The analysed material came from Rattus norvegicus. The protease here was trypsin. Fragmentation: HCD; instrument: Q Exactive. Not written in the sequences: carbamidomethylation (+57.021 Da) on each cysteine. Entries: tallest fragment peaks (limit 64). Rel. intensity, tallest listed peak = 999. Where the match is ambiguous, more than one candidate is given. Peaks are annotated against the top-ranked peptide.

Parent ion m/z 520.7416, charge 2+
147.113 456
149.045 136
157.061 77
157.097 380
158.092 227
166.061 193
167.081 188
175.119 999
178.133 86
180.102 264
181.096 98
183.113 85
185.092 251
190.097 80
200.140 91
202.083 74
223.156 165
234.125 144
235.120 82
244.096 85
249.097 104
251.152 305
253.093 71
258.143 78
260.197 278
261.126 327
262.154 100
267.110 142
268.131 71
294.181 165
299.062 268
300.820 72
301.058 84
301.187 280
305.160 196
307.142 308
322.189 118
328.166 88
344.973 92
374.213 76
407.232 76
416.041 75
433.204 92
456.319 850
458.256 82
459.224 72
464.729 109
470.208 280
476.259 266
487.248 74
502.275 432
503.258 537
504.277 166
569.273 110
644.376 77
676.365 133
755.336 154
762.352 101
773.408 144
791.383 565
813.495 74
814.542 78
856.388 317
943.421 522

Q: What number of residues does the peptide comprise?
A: A total of 9 residues.

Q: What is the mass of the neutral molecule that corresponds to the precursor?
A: Using (m/z − 1.00728) × 2, the mass is 1039.469 Da.

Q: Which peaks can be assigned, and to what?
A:
| m/z | ion |
|---|---|
| 147.11 | y1 |
| 157.10 | a2 |
| 167.08 | b2-H2O |
| 185.09 | b2 |
| 258.14 | a3 |
| 268.13 | b3-H2O |
| 307.14 | y2 |
| 470.21 | y3 |
| 569.27 | y4 |
| 755.34 | y6 |
| 856.39 | y7 |
| 943.42 | y8 |

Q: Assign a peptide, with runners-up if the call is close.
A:
1. PSTGEVYCK	firm

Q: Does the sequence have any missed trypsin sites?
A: No missed cleavages.